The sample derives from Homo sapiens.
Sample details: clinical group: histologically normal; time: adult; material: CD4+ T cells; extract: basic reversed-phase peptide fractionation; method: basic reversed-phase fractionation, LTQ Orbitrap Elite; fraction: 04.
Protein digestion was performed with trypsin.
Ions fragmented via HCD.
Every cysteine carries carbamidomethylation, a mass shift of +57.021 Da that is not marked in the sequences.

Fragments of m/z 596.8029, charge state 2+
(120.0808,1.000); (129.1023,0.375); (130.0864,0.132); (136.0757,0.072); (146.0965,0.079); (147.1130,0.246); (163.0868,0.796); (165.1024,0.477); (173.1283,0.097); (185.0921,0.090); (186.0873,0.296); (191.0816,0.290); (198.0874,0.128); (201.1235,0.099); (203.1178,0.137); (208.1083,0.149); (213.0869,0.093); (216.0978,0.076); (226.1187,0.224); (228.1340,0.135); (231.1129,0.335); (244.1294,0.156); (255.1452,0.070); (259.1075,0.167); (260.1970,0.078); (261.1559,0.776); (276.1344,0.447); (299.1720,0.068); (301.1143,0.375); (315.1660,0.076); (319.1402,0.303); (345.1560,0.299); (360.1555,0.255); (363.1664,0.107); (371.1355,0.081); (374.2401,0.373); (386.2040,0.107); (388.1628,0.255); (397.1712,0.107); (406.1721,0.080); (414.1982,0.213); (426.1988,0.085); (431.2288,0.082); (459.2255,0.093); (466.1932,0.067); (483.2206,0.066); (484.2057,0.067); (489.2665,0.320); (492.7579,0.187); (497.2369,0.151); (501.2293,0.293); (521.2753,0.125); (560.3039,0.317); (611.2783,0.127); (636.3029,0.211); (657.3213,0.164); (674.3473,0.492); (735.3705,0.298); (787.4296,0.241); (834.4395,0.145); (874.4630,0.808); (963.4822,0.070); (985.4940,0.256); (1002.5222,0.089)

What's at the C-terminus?
That is lysine (K).

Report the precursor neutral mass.
In daltons, 1191.591, from (m/z − 1.00728) × 2.

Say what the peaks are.
* 147.11 = y1 +K
* 261.16 = y2 +N
* 374.24 = y3 +I
* 489.27 = y4 +D
* 560.30 = y5 +A
* 674.35 = y6 +N
* 787.43 = y7 +L
* 874.46 = y8 +S
* 1002.52 = y9 +Q
* 191.08 = b1 +[+43.0058]-F
* 319.14 = b2 +Q
* 406.17 = b3 +S
* 129.10 = y1-H2O
* 130.09 = y1-NH3
* 244.13 = y2-NH3
* 657.32 = y6-NH3
* 985.49 = y9-NH3
* 492.76 = y9-H2O(2+)
* 388.16 = b3-H2O
* 163.09 = a1
* 173.13 = SL-CO internal
* 186.09 = NA internal
* 198.09 = QS-H2O internal
* 201.12 = SL internal
* 216.10 = QS internal
* 228.13 = LN internal
* 299.17 = LNA internal
* 301.11 = NAD internal
* 315.17 = SLN internal
* 386.20 = SLNA internal
* 414.20 = LNAD internal
* 120.08 = imm(F)

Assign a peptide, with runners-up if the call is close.
[+43.0058]-FQSLNADINK
Probability correct: 99%

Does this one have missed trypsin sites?
Missed sites: 0.

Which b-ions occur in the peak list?
b1, b2 and b3.

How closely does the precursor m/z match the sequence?
Theory gives m/z 596.8015; the error is then +2.4 ppm.